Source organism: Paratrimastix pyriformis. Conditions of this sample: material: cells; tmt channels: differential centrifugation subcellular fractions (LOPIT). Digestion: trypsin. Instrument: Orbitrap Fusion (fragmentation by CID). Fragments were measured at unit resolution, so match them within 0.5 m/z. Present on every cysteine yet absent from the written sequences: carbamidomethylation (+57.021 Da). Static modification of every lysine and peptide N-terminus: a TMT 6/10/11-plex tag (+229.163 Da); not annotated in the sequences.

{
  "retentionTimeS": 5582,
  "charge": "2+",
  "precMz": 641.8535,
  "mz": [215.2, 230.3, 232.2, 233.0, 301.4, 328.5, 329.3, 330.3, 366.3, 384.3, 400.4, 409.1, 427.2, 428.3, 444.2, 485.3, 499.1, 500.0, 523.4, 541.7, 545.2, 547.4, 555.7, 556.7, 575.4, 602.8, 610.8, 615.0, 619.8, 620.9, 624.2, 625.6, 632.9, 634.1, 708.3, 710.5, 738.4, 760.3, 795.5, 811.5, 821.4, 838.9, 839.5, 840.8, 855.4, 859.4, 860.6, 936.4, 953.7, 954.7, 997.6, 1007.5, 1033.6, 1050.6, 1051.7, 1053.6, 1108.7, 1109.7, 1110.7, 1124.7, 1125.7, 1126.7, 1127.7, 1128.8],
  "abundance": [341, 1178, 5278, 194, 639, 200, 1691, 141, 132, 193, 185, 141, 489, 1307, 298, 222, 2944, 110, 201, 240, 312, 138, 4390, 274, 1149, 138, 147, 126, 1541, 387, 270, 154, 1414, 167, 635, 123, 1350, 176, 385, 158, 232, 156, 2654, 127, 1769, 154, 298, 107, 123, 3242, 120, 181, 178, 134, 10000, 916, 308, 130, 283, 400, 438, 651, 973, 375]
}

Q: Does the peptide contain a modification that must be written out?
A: None.

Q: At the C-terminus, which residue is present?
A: R, arginine.

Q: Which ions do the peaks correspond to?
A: 215.2: y2-NH3 | 232.2: y2 | 329.3: b1 | 427.2: y4-NH3 | 428.3: b2 | 444.2: y4 | 545.2: y5 | 575.4: b3 | 632.9: parent-H2O++ | 708.3: y6 | 738.4: b4 | 821.4: b5-H2O | 839.5: b5 | 855.4: y7 | 954.7: y8 | 1051.7: b7 | 1108.7: b8 | 1109.7: b8 isotope

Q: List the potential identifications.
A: VVFYTPDGR - 0.99

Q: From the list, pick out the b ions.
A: b1, b2, b3, b4, b5, b7 and b8.